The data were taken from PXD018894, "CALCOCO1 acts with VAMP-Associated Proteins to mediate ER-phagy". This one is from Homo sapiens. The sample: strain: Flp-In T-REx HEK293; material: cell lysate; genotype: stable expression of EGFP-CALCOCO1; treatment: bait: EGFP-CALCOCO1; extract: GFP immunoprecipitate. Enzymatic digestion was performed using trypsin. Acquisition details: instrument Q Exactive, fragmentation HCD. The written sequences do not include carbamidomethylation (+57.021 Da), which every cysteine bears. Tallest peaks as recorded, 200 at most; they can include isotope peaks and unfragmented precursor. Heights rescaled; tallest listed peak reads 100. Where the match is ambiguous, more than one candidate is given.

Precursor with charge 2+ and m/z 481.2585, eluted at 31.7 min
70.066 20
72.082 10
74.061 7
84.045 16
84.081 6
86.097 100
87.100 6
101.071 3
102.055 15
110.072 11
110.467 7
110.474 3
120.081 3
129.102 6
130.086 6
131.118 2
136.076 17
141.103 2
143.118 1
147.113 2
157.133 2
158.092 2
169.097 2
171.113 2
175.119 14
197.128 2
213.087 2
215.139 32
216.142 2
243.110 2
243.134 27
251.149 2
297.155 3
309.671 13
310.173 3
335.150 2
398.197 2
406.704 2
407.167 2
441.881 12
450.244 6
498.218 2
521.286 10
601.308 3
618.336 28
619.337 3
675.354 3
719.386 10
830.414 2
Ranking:
#1 LETPAQFR | 99%
Monoisotopic mass: 960.5029 Da
Mass error: -0.5 ppm
Matched intensity: 76%
Bonds covered: 5 of 7
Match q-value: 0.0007
Protein match: Histone acetyltransferase KAT2A (KAT2A, Q92830)
Position in protein: 270-277
Neutral mass: 960.502 Da
Order taken from the database: L1-E2, Q6-F7
Peak assignments: P immonium 70.07, T immonium 74.06, E-18 immonium 84.05, L/I immonium 86.10, L/I immonium 13C 87.10, Q immonium 101.07, E immonium 102.06, F immonium 120.08, int(PA-28) 141.10, y1-17 158.09, int(PA) 169.10, y1 175.12, a2 215.14, a2 13C 216.14, b2 243.13, int(PAQ) 297.16, y5(2+) 309.67, y5(2+) 13C 310.17, y3 450.24, y4 521.29, y5-17 601.31, y5 618.34, y5 13C 619.34, y6 719.39, y7-18 830.41